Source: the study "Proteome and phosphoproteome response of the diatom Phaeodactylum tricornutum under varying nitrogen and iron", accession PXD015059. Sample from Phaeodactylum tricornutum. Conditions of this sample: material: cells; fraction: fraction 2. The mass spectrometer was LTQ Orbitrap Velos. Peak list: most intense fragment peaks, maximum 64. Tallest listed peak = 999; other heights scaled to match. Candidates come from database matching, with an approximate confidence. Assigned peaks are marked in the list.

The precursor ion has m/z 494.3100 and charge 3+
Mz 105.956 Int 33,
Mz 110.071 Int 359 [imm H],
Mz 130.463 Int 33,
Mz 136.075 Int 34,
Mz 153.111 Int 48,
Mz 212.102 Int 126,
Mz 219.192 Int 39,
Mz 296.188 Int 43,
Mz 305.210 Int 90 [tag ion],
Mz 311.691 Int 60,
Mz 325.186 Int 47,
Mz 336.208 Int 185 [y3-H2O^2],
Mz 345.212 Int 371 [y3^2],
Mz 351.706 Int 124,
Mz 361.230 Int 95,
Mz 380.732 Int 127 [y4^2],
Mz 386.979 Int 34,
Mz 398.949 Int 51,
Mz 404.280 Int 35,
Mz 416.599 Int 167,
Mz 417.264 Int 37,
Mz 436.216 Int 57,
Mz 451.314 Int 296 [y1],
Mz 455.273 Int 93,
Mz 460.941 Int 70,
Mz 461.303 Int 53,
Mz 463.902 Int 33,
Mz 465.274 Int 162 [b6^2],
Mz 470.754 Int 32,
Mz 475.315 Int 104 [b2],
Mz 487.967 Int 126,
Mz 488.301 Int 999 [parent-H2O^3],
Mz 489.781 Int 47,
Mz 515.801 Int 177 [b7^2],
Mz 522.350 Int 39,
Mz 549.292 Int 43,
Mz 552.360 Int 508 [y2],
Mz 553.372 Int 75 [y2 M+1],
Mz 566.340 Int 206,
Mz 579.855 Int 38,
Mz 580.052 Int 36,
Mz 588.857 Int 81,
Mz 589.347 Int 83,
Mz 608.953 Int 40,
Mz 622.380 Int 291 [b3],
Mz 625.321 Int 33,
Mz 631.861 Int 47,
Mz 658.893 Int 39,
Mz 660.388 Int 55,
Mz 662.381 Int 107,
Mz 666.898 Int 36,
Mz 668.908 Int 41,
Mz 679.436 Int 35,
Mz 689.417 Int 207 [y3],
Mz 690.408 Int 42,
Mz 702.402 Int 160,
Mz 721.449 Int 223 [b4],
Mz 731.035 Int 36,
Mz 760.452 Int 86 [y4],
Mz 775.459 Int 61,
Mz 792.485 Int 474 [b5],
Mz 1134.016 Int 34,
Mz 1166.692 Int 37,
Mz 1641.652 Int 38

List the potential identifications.
[iTRAQ8plex]-GLFVAHTK[iTRAQ8plex] (probable)

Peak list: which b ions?
b2, b3, b4, b5, b6 and b7.

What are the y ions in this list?
y1, y2, y3 and y4.

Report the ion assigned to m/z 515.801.
m/z 515.801 is due to b7^2, that is, the first 7 residues (GLFVAHT), charge 2+.